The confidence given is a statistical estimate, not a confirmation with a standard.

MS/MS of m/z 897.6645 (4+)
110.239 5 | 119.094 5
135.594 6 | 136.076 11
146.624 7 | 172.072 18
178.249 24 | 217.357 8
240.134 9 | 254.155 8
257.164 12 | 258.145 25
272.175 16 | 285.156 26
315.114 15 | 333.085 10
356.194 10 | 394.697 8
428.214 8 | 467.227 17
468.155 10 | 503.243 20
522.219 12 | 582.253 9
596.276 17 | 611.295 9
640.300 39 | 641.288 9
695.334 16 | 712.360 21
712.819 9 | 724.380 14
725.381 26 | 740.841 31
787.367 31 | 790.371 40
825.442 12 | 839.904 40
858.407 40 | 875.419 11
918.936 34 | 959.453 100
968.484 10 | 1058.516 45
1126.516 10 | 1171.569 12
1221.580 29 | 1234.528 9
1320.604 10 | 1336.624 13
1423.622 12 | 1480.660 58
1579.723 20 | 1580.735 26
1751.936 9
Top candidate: GNIAGAEVLC(+57.02)DGYC(+57.02)ATVSAVVGSDYVTAFHC(+57.02)APR
How sure: very strong, 99%
Mods: carbamidomethylation on C10, carbamidomethylation on C14 and carbamidomethylation on C31
Molecular formula: C153H235N43O51S3
Monoisotopic mass: 3586.6279 Da
Explained intensity: 79%
Bond coverage: 22 of 33
Residues the ladder does not order: G1-N2, G5-V8, C10-Y13, C14-T16, C31-A32, P33-R34
Marked peaks: y2 = 272.175, y4 = 503.243, y5 = 640.300, y6 = 787.367, y7 = 858.407, y8 = 959.453, y9 = 1058.516, y10 = 1221.580, y10^2 = 611.295, y11 = 1336.624, y12 = 1423.622, y13 = 1480.660, y13^2 = 740.841, y14 = 1579.723, y14^2 = 790.371, y15^2 = 839.904, y16^2 = 875.419, y17^2 = 918.936, y18^2 = 968.484, b2 = 172.072, b3 = 285.156, b4 = 356.194, b8 = 712.360, b9 = 825.442, b13 = 1320.604, b6-17 = 467.227, b7-17 = 596.276, b8-17 = 695.334, a3 = 257.164, internal VSA-18 = 240.134, internal VSA = 258.145, internal C(+57.02)DG = 333.085, immonium Y = 136.076, y14+i = 1580.735

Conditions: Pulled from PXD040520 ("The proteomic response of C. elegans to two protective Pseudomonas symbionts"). The sample is from Caenorhabditis elegans. Sample details: material: whole body; genotype: wild type; treatment: Pseudomonas lurida MYb11; time: 12 h post L4 (young adult); medium: peptone-free medium plates. Protein cleavage by trypsin. MS/MS on Orbitrap Fusion Lumos, fragmentation by HCD.